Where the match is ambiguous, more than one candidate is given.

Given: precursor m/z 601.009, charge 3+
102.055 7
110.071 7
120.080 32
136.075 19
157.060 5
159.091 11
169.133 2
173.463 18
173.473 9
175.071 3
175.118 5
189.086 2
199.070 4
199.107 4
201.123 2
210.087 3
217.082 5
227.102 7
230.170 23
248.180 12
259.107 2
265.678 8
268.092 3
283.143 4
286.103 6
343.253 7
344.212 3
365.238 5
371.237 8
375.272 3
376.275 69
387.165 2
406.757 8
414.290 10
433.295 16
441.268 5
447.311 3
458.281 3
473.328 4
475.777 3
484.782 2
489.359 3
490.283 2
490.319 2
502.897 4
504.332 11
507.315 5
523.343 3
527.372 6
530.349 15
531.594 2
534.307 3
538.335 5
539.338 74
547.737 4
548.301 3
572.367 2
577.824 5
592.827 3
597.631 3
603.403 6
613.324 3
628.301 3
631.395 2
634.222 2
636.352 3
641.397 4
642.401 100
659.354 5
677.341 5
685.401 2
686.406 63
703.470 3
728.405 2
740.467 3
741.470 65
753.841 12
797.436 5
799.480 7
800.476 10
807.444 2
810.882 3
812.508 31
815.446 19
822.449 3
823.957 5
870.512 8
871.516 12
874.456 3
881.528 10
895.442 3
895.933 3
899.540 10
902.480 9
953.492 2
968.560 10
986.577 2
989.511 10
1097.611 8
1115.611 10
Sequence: (tmt)-IALDVASSEFYK(tmt)
Est. probability: 99%
Competing matches: -
Intensity explained: 63%
Cleavages seen: 11 of 11
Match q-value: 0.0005
From protein: Enolase (CTHT_0067300, G0SGR6)
Taxon: Chaetomium thermophilum
Measured neutral mass: 1800.005 Da
Order not fixed by the main ion series: none
Peak labels: 376.275 (y1), 539.338 (y2), 686.406 (y3), 815.446 (y4), 902.480 (y5), 989.511 (y6), 343.253 (b1), 414.290 (b2), 527.372 (b3), 642.401 (b4), 741.470 (b5), 812.508 (b6), 899.540 (b7), 986.577 (b8), 1115.611 (b9), 797.436 (y4-H2O), 881.528 (b7-H2O), 968.560 (b8-H2O), 1097.611 (b9-H2O), 157.060 (int SS-H2O), 175.071 (int SS), 189.086 (int SE-CO), 199.070 (int SE-H2O), 217.082 (int SE), 102.055 (imm E), 120.080 (imm F), 136.075 (imm Y), 230.170 (whole tag)

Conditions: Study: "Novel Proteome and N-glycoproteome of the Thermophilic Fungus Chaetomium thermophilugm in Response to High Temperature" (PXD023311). Source species: Thermochaetoides thermophila. Experimental condition: strain: CGMCC 3.17990; material: mycelium; medium: CCM medium; time: 3 days growth; temperature: 30, 50 and 55 °C mixed in one TMT set; fraction: 16. Proteolysis was carried out with trypsin. Spectra were recorded on Q Exactive Plus using HCD fragmentation.